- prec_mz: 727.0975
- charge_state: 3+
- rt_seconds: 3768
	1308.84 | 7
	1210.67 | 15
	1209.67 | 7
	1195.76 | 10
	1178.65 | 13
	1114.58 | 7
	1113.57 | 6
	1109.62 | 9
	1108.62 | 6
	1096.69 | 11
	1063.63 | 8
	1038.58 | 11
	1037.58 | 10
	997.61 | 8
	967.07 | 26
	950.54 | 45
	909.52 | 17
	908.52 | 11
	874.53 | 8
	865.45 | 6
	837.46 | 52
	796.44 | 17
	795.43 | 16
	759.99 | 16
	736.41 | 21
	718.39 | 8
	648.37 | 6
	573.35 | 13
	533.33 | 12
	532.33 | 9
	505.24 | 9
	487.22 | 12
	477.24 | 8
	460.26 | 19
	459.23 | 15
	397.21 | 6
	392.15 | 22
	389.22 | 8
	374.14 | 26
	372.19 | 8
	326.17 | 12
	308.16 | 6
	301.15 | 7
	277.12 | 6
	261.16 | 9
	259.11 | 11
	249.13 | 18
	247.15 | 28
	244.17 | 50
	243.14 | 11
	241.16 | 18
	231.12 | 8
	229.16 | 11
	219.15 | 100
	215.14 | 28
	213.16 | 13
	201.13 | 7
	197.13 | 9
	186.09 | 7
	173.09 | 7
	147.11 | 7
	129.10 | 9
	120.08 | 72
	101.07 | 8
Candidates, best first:
1. FVGQDNPILVVANKVDLLPK	90%
Calculated mass: 2178.2412 Da
Precursor error: +13.5 ppm
Explained intensity: 36%
Neutral mass: 2178.271 Da
Assignments:
y_1 147.11
y_2 244.17
y_9 997.61
y_10 1096.69
y_11 1195.76
y_12 1308.84
y_14++ 759.99
y_16++ 874.53
y_18++ 967.07
b_2 247.15
y_1-H2O 129.10
a_2 219.15
Imm-Q 101.07
Imm-F 120.08

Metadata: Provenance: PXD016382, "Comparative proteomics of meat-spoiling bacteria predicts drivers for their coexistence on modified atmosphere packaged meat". The sample: material: bacterial cells; medium: meat simulation medium; time: exponential growth phase. Digestion enzyme: trypsin. These are HCD spectra acquired on Q Exactive HF-X.